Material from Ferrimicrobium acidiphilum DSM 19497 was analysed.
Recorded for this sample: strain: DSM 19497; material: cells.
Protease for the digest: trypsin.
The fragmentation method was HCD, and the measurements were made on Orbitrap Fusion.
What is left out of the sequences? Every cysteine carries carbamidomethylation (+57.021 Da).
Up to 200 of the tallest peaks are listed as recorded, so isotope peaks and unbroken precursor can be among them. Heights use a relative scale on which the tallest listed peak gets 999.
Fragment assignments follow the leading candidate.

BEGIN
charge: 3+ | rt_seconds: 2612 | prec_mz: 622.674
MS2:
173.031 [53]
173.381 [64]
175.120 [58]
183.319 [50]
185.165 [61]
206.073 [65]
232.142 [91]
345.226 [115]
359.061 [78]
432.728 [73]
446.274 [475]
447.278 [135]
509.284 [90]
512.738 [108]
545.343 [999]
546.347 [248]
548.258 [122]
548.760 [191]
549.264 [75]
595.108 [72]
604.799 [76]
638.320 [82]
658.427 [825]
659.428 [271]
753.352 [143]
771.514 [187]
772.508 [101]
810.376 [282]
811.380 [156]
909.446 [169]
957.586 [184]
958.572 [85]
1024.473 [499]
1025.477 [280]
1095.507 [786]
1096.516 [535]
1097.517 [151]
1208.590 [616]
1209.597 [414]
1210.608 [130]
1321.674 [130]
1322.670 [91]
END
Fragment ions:
y1+ 175.120
y2+ 232.142
y3+ 345.226
y4+ 446.274
y4+ iso1 447.278
b4+ 509.284
b9++ 512.738
y5+ 545.343
y5+ iso1 546.347
b10++ 548.258
b11++ 604.799
b5+ 638.320
y6+ 658.427
y6+ iso1 659.428
b6+ 753.352
y7+ 771.514
b7+ 810.376
b7+ iso1 811.380
b8+ 909.446
y9+ 957.586
b9+ 1024.473
b9+ iso1 1025.477
b10+ 1095.507
b10+ iso1 1096.516
b10+ iso2 1097.517
b11+ 1208.590
b11+ iso1 1209.597
b11+ iso2 1210.608
b12+ 1321.674
b12+ iso1 1322.670
Best match: [-17.0265]-QRLQEDGVDALLVTLGR
Chance of being right: 99%
Mods: cyclisation to pyroglutamate on the N-terminus
Molecular formula: C80H136N24O27
Explained intensity: 90%
Bond coverage: 13 of 16
Protein: Putative peptidase (FEAC_01050, A0A0D8FXW7)
Residues: 20-36
Taxon: Ferrimicrobium acidiphilum